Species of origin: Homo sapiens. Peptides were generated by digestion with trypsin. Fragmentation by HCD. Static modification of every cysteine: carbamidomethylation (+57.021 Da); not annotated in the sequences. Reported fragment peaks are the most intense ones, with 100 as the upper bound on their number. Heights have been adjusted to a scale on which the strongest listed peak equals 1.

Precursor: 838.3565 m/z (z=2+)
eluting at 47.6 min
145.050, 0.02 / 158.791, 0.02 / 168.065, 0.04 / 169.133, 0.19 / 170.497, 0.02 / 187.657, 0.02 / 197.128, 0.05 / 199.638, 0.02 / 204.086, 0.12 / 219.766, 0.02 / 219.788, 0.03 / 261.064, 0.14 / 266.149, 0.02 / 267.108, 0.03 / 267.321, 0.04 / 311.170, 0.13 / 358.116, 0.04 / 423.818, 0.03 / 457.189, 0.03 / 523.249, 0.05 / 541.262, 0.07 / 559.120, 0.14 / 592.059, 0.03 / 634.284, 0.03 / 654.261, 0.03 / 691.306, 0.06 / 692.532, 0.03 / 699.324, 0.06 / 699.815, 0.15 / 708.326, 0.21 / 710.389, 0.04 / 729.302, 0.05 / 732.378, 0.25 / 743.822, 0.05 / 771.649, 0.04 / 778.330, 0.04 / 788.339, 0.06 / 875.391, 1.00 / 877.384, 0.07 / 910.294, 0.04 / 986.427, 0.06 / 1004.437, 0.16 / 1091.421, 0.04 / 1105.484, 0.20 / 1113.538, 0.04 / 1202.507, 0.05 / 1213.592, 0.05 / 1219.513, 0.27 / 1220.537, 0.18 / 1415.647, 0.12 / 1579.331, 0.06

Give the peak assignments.
169.133 is internal PV-CO | 197.128 is internal PV | 261.064 is b2 | 311.170 is internal PVN | 358.116 is b3 | 457.189 is b4 | 541.262 is internal PVNTE | 634.284 is y5 | 654.261 is b6-H2O | 691.306 is y6 | 699.324 is y13-H2O²⁺ | 699.815 is y13-NH3²⁺ | 708.326 is y13²⁺ | 778.330 is y7 | 788.339 is y14²⁺ | 875.391 is y8 | 986.427 is y9-H2O | 1004.437 is y9 | 1105.484 is y10 | 1202.507 is y11-NH3 | 1219.513 is y11 | 1415.647 is y13

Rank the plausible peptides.
[Carbamyl]-GCPVNTEPSGPTCEK
How sure: 99%

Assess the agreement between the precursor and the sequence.
The theoretical m/z is 838.3562, which gives an error of +0.4 ppm.